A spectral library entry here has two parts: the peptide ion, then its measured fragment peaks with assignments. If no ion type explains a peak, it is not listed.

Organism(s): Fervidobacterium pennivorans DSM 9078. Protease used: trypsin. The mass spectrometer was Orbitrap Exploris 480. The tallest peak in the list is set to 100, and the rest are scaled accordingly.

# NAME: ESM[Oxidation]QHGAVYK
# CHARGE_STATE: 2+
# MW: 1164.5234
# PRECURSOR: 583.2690
peak	Mass	Relative	Ion
1	129.102	100	y1-H2O
2	130.086	49	y1-NH3
3	136.076	53	imm(Y)
4	147.113	82	y1
5	189.088	7	a2
6	199.071	7	b2-H2O
7	217.080	5	b2
8	228.133	5	GAV internal
9	266.122	5	QH internal
10	292.166	8	y2-H2O
11	310.176	45	y2
12	365.194	4	HGAV internal
13	409.240	6	y3
14	443.228	7	y8-CH4SO^2
15	475.225	6	y8^2
16	480.275	5	y4
17	486.747	10	y9-CH4SO^2
18	518.750	9	y9^2
19	537.306	25	y5
20	551.270	14	precursor-CH4SO^2
21	574.263	18	precursor-H2O^2
22	611.214	4	b5-H2O
23	668.234	6	b6-H2O
24	674.363	26	y6
25	686.250	4	b6
26	693.296	7	b7-CH4SO
27	739.283	19	b7-H2O
28	757.291	17	b7
29	785.395	10	y7-NH3
30	792.358	11	b8-CH4SO
31	838.348	14	b8-H2O
32	856.360	18	b8
33	955.422	5	b9-CH4SO
34	1001.402	5	b9-H2O
35	1019.408	4	b9
P(correct): 0.99

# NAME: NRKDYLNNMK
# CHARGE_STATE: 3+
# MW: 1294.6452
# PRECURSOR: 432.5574
peak	Mass	Relative	Ion
1	129.103	95	y1-H2O
2	130.087	18	y1-NH3
3	136.076	100	imm(Y)
4	147.113	25	y1
5	248.635	6	b4-H2O^2
6	249.130	3	b4-NH3^2
7	254.123	3	b2-NH3
8	257.641	12	b4^2
9	271.151	3	b2
10	278.155	7	y2
11	339.174	4	b5^2
12	342.178	2	LNN internal
13	360.133	3	NNM internal
14	387.200	7	b6-NH3^2
15	392.196	5	y3
16	395.716	2	b6^2
17	399.247	4	b3
18	426.885	3	precursor-NH3^3
19	444.223	2	b7-NH3^2
20	489.215	5	y4-NH3
21	497.250	3	b4-NH3
22	501.245	3	b8-NH3^2
23	501.746	3	b8-NH3^2+i
24	506.242	17	y4
25	509.759	5	b8^2
26	514.275	12	b4
27	619.326	10	y5
28	649.342	2	a5
29	677.343	5	b5
30	782.384	2	y6
P(correct): 0.99

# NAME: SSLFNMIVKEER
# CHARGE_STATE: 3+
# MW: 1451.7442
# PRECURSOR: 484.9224
peak	Mass	Relative	Ion
1	120.081	100	imm(F)
2	147.076	5	a2
3	175.072	2	b2
4	175.119	3	y1
5	287.130	1	y2-NH3
6	304.167	1	y2
7	357.214	2	VKE internal
8	393.159	1	FNM internal
9	417.218	3	b4-H2O
10	452.753	1	y7^2
11	509.775	1	y8^2
12	561.303	3	y4
13	583.306	3	y9^2
14	660.368	5	y5
15	773.458	4	y6
16	904.494	2	y7
17	1018.541	2	y8
P(correct): 0.99

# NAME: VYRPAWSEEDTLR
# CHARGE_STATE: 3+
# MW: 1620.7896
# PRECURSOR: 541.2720
peak	Mass	Relative	Ion
1	136.076	100	imm(Y)
2	159.092	26	imm(W)
3	175.120	19	y1
4	235.145	7	a2
5	244.130	4	y4-NH3^2
6	288.206	6	y2
7	387.208	3	b6^2
8	389.249	22	y3
9	419.242	8	b3
10	559.336	6	a5
11	587.333	16	b5
12	633.327	24	y5
13	680.340	7	y11^2
14	744.360	5	y6-H2O
15	745.414	10	a6
16	753.354	4	y12-NH3^2
17	761.872	11	y12^2
18	762.367	29	y6
19	773.412	10	b6
20	842.438	7	b7-H2O
21	849.397	20	y7
22	860.445	7	b7
23	989.488	5	b8
24	1203.567	4	y10
P(correct): 0.99

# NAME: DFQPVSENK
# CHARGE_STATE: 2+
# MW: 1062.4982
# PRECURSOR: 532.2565
peak	Mass	Relative	Ion
1	120.081	23	imm(F)
2	129.102	30	y1-H2O
3	130.086	5	y1-NH3
4	147.113	11	y1
5	169.133	6	PV-CO internal
6	187.107	3	VS internal
7	197.128	6	PV internal
8	226.118	5	QP internal
9	235.108	100	a2
10	243.144	2	y2-H2O
11	244.128	6	y2-NH3
12	245.092	4	b2-H2O
13	261.155	18	y2
14	263.103	22	b2
15	276.133	3	FQ internal
16	284.162	2	PVS internal
17	331.124	3	SEN internal
18	337.180	3	y6^2
19	372.186	3	y3-H2O
20	390.194	3	y3
21	391.159	5	b3
22	392.205	14	y7-H2O^2
23	413.200	5	PVSE internal
24	477.230	29	y4
25	527.243	5	PVSEN internal
26	576.298	5	y5
27	656.326	5	y6-NH3
28	673.350	77	y6
29	784.387	14	y7-NH3
30	801.402	4	y7
P(correct): 0.99